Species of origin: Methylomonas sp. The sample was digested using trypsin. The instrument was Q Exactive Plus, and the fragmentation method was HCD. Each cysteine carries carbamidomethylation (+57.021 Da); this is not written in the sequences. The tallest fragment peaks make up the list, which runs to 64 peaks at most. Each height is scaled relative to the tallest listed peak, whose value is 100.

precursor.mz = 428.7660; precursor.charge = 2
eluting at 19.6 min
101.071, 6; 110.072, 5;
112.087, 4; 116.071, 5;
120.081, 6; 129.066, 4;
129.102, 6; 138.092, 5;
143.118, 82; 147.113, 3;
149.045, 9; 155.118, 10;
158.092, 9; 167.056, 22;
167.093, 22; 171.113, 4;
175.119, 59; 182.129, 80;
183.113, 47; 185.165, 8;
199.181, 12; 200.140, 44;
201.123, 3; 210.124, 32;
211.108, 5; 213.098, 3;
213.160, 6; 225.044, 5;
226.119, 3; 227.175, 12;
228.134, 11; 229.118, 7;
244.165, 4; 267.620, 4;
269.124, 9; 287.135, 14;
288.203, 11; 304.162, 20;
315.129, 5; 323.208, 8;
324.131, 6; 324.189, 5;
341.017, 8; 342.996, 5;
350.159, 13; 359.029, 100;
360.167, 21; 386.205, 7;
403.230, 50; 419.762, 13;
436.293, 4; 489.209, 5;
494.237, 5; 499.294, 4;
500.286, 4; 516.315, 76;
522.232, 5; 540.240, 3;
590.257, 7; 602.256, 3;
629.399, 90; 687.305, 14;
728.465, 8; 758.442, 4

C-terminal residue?
It is arginine (R).

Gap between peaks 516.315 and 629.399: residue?
Here the gap is 113.084, a match for leucine or isoleucine (L/I) with its residue mass of 113.084.

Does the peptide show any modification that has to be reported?
No, there is none to report.

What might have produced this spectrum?
QVILVER (99%)

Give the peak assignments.
175.119 y1 +R | 304.162 y2 +E | 403.230 y3 +V | 516.315 y4 +L | 629.399 y5 +I | 728.465 y6 +V | 228.134 b2 +QV | 158.092 y1-NH3 | 287.135 y2-NH3 | 386.205 y3-NH3 | 210.124 b2-H2O | 211.108 b2-NH3 | 323.208 b3-H2O | 324.189 b3-NH3 | 436.293 b4-H2O | 101.071 a1 | 200.140 a2 | 419.762 p-H2O++ | 185.165 internal-VI-CO | 199.181 internal-IL-CO | 201.123 internal-VE-CO | 213.160 internal-VI | 227.175 internal-IL | 229.118 internal-VE | 112.087 immonium R-NH3